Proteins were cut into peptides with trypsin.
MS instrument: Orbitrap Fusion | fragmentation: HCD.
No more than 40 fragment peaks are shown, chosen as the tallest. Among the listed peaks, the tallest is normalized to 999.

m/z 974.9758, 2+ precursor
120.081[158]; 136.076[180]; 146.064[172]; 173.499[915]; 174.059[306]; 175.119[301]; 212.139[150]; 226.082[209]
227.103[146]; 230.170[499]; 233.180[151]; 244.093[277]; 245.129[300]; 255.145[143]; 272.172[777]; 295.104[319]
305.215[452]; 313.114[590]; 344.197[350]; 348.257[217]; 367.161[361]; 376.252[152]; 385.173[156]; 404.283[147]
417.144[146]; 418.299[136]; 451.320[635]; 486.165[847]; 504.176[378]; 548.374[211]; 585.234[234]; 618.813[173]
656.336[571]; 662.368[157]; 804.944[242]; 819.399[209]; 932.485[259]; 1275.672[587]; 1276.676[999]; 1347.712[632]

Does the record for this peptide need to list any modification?
Yes, acetylation on the N-terminus.

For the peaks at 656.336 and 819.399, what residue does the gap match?
The difference is 163.063, which corresponds to tyrosine (Y), residue mass 163.063.

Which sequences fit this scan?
{"[+42.0106]-MENSVAPFVLYPGTEPR": 0.99}

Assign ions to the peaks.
{"y1+": 175.119, "y2+": 272.172, "y6+": 656.336, "y7+": 819.399, "y8+": 932.485, "y11+": 1275.672, "b1+": 174.059, "b3+": 417.144, "b4+": 504.176, "y2-NH3+": 255.145, "b4-H2O+": 486.165, "b5-H2O+": 585.234, "a1+": 146.064, "internal PFV": 344.197, "internal PGTE": 385.173, "F immonium": 120.081, "Y immonium": 136.076}

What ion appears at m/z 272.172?
Assignment for m/z 272.172: y2+, i.e. the last 2 residues (PR), charge 1+.

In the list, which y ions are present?
y1, y2, y6, y7, y8 and y11.